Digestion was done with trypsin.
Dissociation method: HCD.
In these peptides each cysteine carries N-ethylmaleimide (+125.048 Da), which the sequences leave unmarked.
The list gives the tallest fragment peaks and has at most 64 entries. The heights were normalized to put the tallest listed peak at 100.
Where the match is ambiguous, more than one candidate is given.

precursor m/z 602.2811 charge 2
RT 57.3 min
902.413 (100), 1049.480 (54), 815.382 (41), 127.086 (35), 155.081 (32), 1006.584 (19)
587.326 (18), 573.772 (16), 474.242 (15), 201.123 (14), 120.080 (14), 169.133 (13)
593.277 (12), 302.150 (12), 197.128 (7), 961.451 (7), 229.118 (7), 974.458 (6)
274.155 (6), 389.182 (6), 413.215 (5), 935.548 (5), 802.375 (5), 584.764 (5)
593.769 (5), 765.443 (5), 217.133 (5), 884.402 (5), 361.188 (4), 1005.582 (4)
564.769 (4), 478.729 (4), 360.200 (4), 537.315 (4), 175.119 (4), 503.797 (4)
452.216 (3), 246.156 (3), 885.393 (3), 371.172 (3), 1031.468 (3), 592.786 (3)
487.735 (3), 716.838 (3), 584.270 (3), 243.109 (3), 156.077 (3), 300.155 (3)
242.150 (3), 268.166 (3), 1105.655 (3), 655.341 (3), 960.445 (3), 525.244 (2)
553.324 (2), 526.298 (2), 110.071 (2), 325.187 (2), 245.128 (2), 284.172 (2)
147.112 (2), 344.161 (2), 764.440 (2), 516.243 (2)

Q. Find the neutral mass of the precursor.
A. Result 1202.548 Da; calc: (m/z − 1.00728) × 2.

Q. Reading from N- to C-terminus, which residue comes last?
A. R, arginine.

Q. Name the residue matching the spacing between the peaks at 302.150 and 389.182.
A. The gap amounts to 87.032; the matching residue is serine (S) at residue mass 87.032.

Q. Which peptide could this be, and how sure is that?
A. GPFSCLNNAR
Posterior probability: 99%

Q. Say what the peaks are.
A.
120.080,imm F
127.086,a2
155.081,b2
175.119,y1
217.133,int. PF-28
245.128,int. PF
246.156,y2
274.155,a3
302.150,b3
360.200,y3
361.188,a4
371.172,b4-18
389.182,b4
413.215,int. LNNA
474.242,y4
516.243,y8-18(2+)
525.244,y8(2+)
564.769,y9-18(2+)
573.772,y9(2+)
587.326,y5
593.277,precursor-18(2+)
593.769,precursor-17(2+)
815.382,y6
884.402,y7-18
885.393,y7-17
902.413,y7
1031.468,y8-18
1049.480,y8

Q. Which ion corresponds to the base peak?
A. m/z 902.413 is labelled y7, which refers to the last 7 residues (SCLNNAR), charge 1+.

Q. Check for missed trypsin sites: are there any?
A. None.

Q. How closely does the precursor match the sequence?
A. Calculated m/z 602.2824 implies an error of -2.2 ppm.